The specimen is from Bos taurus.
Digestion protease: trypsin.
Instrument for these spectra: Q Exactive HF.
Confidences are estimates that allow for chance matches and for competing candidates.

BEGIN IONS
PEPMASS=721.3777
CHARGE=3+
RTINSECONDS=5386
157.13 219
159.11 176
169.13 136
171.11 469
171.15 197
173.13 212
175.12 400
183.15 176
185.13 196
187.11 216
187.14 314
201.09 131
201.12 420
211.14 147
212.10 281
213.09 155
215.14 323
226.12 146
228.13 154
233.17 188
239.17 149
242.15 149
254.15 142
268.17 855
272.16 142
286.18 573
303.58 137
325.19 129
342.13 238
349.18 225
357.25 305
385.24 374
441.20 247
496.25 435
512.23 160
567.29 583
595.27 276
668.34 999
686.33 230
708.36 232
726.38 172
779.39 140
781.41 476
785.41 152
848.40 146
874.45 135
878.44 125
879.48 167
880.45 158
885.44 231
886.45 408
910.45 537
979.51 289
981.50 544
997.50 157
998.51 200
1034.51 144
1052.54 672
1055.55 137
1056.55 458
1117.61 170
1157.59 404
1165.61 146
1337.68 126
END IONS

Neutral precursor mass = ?
Using (m/z − 1.00728) × 3, the mass is 2161.111 Da.

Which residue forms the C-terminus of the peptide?
R (arginine).

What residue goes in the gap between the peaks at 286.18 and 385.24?
The gap comes to 99.06. The residue that fits is valine (V), residue mass 99.07.

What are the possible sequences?
VSVVPDEVATIAAEITAFSSR (high)

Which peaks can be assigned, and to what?
157.13: internal IA-CO; 159.11: a2; 171.11: internal VA; 175.12: y1; 185.13: internal IA; 187.11: b2; 187.14: internal TI-CO; 201.09: internal AE; 213.09: internal PD; 215.14: internal TI; 254.15: internal VAT-H2O; 268.17: b3-H2O; 272.16: internal VAT; 286.18: b3; 342.13: internal PDE; 349.18: y3; 357.25: a4; 385.24: b4; 441.20: internal VPDE; 496.25: y4; 512.23: internal PDEVA; 567.29: y5; 668.34: y6; 708.36: b7-H2O; 726.38: b7; 781.41: y7; 880.45: y17-H2O++; 979.51: b10-H2O; 981.50: y9; 1052.54: y10

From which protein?
FAD synthase (FLAD1, F6R6Q1), residues 52 to 72.

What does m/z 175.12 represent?
For m/z 175.12, the assignment is y1: the last residue (R), charge 1+.